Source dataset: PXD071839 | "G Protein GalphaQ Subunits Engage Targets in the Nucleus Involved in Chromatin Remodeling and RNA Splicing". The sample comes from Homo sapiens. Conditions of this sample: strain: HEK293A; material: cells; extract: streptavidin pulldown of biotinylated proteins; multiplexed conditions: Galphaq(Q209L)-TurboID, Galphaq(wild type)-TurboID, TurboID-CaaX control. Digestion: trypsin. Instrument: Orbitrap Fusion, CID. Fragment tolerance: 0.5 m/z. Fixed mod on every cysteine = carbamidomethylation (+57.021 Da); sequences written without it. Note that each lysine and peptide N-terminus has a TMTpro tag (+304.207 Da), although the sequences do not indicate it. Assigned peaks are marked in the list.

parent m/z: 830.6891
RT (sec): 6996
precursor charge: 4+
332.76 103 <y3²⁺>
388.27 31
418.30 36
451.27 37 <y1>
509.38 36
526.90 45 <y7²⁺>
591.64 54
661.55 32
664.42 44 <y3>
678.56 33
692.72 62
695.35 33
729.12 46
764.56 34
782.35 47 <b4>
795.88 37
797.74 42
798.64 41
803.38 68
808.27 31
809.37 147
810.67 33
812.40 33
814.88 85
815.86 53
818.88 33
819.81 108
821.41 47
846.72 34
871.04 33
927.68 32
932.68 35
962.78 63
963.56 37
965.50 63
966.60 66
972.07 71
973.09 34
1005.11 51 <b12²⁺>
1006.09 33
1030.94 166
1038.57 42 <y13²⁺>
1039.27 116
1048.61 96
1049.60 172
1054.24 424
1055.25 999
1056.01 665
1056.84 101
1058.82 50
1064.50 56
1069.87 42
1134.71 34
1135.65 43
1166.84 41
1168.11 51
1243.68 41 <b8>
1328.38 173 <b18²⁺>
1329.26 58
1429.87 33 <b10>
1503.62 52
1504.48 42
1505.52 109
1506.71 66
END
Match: TTQFSCTLGEKFEETTADGRK at M+1
How sure: 0.40
Observed mass: 3318.727 Da (M+1 peak)